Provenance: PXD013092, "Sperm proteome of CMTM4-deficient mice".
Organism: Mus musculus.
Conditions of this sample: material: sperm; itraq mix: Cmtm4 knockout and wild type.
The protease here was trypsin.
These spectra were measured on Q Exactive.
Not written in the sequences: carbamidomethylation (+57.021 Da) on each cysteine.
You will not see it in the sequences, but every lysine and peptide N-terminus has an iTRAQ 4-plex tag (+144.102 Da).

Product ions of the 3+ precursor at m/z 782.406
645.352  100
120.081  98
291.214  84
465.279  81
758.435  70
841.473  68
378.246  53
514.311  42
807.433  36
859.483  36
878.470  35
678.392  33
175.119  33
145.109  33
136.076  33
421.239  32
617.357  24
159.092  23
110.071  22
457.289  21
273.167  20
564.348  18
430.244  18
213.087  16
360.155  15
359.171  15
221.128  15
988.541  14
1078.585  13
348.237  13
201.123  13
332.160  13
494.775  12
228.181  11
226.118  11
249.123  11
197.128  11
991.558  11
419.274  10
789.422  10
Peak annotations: 291.214 y1, 378.246 y2, 465.279 y3, 564.348 y4, 678.392 y5, 807.433 y6, 878.470 y7, 991.558 y8, 1078.585 y9, 273.167 b1, 457.289 b3, 514.311 b4, 645.352 b5, 758.435 b6, 859.483 b7, 789.422 y6-H2O, 841.473 b7-H2O, 988.541 b8-H2O, 617.357 a5, 201.123 internal SL, 221.128 internal TF-CO, 249.123 internal TF, 120.081 imm. F, 145.109 cleaved tag
Peptide: QLAGMITFTCSLAENVSSK
P(correct): 99%
Modified residues: only the fixed ones | Molecular formula: C95[13C]6H169N25[15N]2O32S2 | Calculated mass: 2344.2010 Da | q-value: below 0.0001 | Species: Mus musculus | Neutral mass: 2344.196 Da | Stretches of unproven order: L2-A3, F8-C10